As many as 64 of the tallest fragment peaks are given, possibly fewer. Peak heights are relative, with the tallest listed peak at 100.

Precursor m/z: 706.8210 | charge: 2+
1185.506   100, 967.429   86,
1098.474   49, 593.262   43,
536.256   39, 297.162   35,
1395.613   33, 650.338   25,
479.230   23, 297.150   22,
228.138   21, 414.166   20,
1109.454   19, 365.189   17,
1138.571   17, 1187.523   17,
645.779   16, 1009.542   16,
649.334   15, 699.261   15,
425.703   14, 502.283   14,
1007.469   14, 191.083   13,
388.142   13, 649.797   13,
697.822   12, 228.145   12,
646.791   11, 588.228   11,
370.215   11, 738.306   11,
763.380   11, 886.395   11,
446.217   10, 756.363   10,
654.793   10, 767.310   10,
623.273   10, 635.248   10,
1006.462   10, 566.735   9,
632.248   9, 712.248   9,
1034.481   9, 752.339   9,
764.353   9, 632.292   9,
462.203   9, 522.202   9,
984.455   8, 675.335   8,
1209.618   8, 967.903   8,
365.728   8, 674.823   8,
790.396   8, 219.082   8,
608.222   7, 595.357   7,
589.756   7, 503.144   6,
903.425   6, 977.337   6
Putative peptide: NLSMGM[+15.9949]NLGNMSK, secure
Modifications: oxidation on M6
Mass error: +1.2 ppm
Explained intensity: 48%
Bonds covered: 9 of 12
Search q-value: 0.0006
Stretches of unproven order: G5-M6, M11-K13
Fragment matches: y3 = 365.189, y4 = 479.230, y5 = 536.256, y6 = 649.334, y7 = 763.380, y9 = 967.429, y10 = 1098.474, y11 = 1185.506, y11++ = 593.262, y12++ = 649.797, b2 = 228.138, y4-NH3 = 462.203, y10-CH4SO = 1034.481, b3-H2O = 297.150, b6-H2O = 632.248, b10-CH4SO = 984.455, precursor-CH4SO++ = 674.823, precursor-H2O++ = 697.822, int(SM) = 219.082

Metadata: Organism: Arabidopsis thaliana. Sample conditions: material: flower buds; genotype: pPCNA1-PCNA1-TagRFP expressing; treatment: pull-down with RFP-Trap; extract: formaldehyde cross-linked RFP-Trap immunoprecipitate. The protease used was trypsin. Mass spectrometer: timsTOF Pro 2.